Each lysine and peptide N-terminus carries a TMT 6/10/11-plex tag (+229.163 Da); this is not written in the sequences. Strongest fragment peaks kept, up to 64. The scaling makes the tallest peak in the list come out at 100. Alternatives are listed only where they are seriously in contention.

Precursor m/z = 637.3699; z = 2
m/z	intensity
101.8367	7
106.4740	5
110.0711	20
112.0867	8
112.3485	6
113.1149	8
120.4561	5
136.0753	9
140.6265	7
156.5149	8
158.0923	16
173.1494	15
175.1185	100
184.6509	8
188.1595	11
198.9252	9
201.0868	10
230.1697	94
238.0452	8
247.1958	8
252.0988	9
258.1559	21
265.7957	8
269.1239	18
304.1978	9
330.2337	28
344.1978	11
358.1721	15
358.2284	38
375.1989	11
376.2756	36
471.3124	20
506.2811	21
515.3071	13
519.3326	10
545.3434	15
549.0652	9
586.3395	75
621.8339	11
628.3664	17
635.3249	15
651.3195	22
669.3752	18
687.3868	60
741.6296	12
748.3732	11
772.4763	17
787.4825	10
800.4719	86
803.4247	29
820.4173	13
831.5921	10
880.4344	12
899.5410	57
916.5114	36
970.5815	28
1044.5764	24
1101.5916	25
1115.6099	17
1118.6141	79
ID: QLDTLVAER
Conf.: near certain, 99%
PTMs: only the fixed ones
Chemical formula: C52[13C]4H97N14[15N]O18
Theoretical neutral mass: 1272.7241 Da
Error: +0.9 ppm
Share of listed intensity explained: 57%
Backbone bonds with an ion: 8 of 8
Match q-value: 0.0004
From protein: Nesprin-2 (SYNE2, A0A8C0PFU1)
Protein positions: 3038-3046
Observed mass: 1272.725 Da
Identified fragments:
175.1185 → y1
375.1989 → y3
803.4247 → y7
916.5114 → y8
358.2284 → b1
471.3124 → b2
586.3395 → b3
687.3868 → b4
800.4719 → b5
899.5410 → b6
970.5815 → b7
158.0923 → y1-NH3
358.1721 → y3-NH3
669.3752 → b4-H2O
330.2337 → a1
772.4763 → a5
628.3664 → parent-H2O²⁺
201.0868 → int AE
112.0867 → imm R-NH3
230.1697 → intact tag

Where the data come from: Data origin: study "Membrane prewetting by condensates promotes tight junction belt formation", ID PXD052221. Sample source (organism): Canis lupus familiaris. The sample: strain: MDCK-II. For digestion, trypsin was used. For these measurements the instrument was Orbitrap Fusion Lumos.